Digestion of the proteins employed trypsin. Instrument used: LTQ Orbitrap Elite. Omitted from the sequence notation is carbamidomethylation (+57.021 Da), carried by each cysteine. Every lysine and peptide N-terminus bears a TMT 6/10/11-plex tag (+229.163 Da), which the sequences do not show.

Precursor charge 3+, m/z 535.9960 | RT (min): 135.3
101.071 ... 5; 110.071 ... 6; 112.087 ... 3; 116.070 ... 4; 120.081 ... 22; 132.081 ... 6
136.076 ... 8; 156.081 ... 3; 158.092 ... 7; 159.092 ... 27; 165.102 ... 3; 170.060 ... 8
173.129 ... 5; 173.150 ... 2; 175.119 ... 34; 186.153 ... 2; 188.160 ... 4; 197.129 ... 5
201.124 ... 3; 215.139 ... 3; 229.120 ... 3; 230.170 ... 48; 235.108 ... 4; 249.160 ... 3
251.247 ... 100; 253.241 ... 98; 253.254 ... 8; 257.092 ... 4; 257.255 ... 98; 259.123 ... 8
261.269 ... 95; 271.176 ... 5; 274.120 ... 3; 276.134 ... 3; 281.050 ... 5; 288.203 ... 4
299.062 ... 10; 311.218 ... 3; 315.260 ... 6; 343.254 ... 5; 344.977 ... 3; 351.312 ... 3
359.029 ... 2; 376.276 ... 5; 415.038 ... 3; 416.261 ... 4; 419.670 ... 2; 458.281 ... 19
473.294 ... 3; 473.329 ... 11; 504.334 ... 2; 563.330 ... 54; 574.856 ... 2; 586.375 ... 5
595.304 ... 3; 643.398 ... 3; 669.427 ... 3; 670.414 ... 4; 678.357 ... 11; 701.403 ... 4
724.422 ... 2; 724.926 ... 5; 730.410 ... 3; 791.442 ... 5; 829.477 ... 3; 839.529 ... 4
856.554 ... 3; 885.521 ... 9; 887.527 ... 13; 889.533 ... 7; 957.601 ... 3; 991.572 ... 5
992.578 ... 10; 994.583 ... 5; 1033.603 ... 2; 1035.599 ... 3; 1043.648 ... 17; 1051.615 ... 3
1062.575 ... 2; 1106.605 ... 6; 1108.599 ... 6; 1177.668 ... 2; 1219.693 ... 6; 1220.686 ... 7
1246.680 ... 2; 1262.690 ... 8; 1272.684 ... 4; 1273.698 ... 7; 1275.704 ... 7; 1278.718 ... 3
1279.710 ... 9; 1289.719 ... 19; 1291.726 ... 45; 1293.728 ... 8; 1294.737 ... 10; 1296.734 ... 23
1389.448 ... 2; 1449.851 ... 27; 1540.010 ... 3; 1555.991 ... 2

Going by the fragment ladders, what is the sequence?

The precursor is at m/z 535.9960, its charge is 3+, and its neutral mass is 1604.966 Da.

Stepping through the y ions from the C-terminus, beginning from water plus a proton (19.018):
y1 175.119: +156.101 = R
y2 288.203: +113.084 = L/I
y3 416.261: +128.058 = Q
y4 563.330: +147.069 = F
y5 678.357: +115.027 = D
y6 791.442: +113.085 = L/I
How far from the last y ion to MH+? 814.53 = residues not identified by this step

The b-ion series, read from the N-terminus, with a start of 1.007 (one proton):
b1 343.254: +342.247 = L/I with the terminal +229.16
b2 458.281: +115.027 = D
b ion 1043.648: +585.367 = residues not identified by this step

Given the precursor mass, the b ion at 458.281 and the y ion at 791.442 break bonds that are 357.26 apart: K(+229.16)

This spectrum was matched to IDKLDFQLR, which has a computed mass of 1604.966 Da. Telling L from I takes more than these masses.

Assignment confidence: 0.99
Identified fragments:
y4	563.330
whole tag	230.170
y1	175.119
imm(F)	120.081
b2	458.281
b5	1043.648
y5	678.357
y1-17	158.092
a1	315.260
y6	791.442
imm(Q)	101.071
b1	343.254
y2-17	271.176
y2	288.203
y3	416.261
imm(R-17)	112.087
y7^2+	574.856